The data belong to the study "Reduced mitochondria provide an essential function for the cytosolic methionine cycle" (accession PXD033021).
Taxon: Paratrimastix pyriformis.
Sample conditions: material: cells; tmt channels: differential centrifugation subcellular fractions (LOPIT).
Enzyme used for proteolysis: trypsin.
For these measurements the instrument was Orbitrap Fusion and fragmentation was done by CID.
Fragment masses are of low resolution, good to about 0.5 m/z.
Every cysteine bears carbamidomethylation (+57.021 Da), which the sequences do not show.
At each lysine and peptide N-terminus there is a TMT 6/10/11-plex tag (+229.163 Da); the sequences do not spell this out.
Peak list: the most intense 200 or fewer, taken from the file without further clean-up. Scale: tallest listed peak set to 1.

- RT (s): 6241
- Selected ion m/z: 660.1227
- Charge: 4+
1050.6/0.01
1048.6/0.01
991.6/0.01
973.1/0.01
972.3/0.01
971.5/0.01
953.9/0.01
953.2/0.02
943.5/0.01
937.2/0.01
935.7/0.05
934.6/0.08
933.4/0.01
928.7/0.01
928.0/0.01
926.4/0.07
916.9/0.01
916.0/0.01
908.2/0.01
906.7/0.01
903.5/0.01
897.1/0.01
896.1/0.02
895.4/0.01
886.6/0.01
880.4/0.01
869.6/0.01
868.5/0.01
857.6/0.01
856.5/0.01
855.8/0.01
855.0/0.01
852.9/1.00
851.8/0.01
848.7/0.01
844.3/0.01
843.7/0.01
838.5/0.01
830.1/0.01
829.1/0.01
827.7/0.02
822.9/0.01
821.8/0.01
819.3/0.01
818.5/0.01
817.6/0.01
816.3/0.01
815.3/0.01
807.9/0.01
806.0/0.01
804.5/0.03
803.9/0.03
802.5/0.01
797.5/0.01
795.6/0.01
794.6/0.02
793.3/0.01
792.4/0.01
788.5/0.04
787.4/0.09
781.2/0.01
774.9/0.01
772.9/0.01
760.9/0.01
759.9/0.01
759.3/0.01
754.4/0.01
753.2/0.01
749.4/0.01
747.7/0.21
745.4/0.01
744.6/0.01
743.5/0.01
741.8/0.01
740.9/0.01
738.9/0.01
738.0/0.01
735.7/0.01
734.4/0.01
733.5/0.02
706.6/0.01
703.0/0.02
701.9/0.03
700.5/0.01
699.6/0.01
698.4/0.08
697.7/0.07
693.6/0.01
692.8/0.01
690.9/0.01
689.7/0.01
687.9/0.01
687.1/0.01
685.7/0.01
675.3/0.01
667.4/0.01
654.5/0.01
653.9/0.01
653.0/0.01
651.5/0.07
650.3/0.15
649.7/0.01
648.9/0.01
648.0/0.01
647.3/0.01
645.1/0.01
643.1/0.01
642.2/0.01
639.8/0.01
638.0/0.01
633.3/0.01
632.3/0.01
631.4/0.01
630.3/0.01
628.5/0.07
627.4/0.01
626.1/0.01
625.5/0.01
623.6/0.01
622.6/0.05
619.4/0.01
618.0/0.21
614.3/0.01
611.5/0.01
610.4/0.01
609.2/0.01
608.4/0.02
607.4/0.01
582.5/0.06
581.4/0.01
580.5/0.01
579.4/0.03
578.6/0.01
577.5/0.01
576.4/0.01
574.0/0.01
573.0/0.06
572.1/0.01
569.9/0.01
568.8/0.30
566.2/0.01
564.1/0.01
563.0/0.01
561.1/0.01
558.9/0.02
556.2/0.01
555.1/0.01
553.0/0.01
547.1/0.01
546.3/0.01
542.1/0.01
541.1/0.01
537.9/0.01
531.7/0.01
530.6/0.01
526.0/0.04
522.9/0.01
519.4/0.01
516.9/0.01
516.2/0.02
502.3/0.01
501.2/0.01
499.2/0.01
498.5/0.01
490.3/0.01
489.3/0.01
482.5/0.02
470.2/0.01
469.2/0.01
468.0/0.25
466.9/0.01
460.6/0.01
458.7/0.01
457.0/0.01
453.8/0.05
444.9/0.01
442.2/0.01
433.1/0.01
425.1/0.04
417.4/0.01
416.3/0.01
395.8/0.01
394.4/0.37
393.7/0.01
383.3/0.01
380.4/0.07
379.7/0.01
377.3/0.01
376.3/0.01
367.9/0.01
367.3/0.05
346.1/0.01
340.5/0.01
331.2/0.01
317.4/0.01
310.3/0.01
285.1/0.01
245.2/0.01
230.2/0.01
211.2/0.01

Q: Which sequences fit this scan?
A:
#1 SVYAHFPIVCAISDDKK (99%)

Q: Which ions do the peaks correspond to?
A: 733.5 -> y2; 367.3 -> y2^2+; 425.1 -> y3^2+; 526.0 -> y5^2+; 582.5 -> y6^2+; 747.7 -> y9^2+; 803.9 -> y10^2+; 852.9 -> y11^2+; 568.8 -> y11^3+; 579.4 -> b3; 650.3 -> b4; 787.4 -> b5; 394.4 -> b5^2+; 934.6 -> b6; 468.0 -> b6^2+; 516.2 -> b7^2+; 573.0 -> b8^2+; 618.0 -> y7^2+ or y12^3+; 580.5 -> b3 M+1; 651.5 -> b4 M+1; 734.4 -> y2 M+1; 788.5 -> b5 M+1; 935.7 -> b6 M+1

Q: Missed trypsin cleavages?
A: The count is 1, after K16.